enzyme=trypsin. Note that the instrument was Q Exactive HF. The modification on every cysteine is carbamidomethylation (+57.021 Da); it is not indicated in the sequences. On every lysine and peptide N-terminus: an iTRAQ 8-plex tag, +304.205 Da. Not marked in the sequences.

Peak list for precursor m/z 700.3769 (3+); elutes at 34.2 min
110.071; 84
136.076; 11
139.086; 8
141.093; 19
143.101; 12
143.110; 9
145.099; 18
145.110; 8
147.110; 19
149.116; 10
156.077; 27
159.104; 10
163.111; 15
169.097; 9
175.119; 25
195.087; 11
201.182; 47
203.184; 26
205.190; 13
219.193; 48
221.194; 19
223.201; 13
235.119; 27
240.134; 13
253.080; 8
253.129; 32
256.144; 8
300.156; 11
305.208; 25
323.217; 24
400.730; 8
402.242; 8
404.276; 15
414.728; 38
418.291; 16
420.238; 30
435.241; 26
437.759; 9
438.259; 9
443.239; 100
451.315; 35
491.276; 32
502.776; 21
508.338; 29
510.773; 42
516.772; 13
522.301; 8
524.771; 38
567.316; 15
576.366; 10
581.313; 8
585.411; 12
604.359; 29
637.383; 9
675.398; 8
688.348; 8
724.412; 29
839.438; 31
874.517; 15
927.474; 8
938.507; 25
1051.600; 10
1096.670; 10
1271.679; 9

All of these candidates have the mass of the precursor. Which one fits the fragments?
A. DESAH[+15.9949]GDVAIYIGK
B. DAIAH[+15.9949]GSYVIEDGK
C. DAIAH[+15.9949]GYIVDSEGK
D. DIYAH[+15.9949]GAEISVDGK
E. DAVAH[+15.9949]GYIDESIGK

DAIAH[+15.9949]GYIVDSEGK, choice C. Ion matches (b and y): 3 for A, 9 for B, 16 for C, 5 for D and 4 for E.

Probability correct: 90%
Peaks accounted for: 110.071 immonium H, 136.076 immonium Y, 414.728 b5^2, 420.238 b1, 443.239 b6^2, 451.315 y1, 491.276 b2, 508.338 y2, 524.771 b7^2, 576.366 a3, 581.313 b8^2, 604.359 b3, 637.383 y3, 675.398 b4, 724.412 y4, 839.438 y5, 938.507 y6, 1051.600 y7, 1271.679 y9